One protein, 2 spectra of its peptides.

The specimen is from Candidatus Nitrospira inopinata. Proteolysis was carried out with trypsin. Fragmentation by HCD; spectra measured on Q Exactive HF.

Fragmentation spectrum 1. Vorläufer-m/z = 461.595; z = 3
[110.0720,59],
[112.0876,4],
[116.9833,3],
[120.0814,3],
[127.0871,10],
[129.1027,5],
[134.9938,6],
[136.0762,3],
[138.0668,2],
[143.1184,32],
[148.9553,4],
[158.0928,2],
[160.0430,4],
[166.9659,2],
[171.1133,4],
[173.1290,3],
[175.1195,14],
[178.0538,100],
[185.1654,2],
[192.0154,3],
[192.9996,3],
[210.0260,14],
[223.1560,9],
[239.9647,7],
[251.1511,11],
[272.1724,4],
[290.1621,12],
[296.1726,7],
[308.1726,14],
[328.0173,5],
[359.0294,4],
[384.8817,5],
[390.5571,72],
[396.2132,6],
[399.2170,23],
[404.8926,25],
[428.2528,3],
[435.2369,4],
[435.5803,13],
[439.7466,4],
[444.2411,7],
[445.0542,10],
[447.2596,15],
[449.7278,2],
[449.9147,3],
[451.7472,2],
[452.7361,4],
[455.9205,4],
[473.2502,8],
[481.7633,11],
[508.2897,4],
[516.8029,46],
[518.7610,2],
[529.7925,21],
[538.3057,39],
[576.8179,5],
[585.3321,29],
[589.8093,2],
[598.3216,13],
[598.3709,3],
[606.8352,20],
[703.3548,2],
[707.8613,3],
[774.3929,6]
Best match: GLHLK[Carbamyl]AERYPR
Certainty: fairly high
Ions assigned:
110.07,imm(H)
112.09,imm(R-NH3)
136.08,imm(Y)
143.12,a2
158.09,y1-NH3
171.11,b2
175.12,y1
272.17,y2
290.16,b3-H2O
296.17,y4^2
308.17,b3
396.21,y6^2
404.89,y9^3
435.24,y3
455.92,prec-NH3^3
473.25,y7-NH3^2
481.76,y7^2
529.79,y8-NH3^2
538.31,y8^2
598.32,y9-NH3^2
606.84,y9^2
703.35,y5-NH3
774.39,y6-NH3

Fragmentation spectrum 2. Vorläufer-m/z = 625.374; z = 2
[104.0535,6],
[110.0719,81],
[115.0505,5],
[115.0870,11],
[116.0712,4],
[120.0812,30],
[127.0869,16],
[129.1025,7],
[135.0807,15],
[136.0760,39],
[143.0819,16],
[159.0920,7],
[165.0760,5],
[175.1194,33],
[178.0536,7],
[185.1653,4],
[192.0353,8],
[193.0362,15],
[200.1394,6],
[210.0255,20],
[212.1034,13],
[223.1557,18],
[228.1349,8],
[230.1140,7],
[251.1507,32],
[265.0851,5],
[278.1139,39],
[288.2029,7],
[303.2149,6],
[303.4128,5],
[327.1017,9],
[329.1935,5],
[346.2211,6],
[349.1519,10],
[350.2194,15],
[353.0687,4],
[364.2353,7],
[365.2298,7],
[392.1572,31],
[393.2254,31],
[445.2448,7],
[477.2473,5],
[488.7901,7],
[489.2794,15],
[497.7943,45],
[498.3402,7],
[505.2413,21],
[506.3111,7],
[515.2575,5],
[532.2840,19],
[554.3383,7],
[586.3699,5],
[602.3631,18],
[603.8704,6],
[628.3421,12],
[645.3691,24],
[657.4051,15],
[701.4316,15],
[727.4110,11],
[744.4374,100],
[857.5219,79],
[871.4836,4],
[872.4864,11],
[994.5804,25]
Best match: [Carbamyl]-VLHLSALNLAR
Certainty: fairly high
Ions assigned:
110.07,imm(H)
115.09,a1
143.08,b1
175.12,y1
200.14,int(LN-CO)
223.16,int(LH-CO)
228.13,int(LN)
251.15,int(LH)
364.24,int(LHL)
365.23,a3
393.23,b3
488.79,y9-H2O^2
489.28,y9-NH3^2
497.79,y9^2
506.31,b4
554.34,y10^2
586.37,y5
657.41,y6
727.41,y7-NH3
744.44,y7
857.52,y8
994.58,y9

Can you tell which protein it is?
Lipoprotein (NITINOP_2737, A0A0S4KWE4).

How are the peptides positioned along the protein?
VLHLSALNLAR (179-189), GLHLKAERYPR (256-266).

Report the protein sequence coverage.
Covered residues: 22/398 (6%).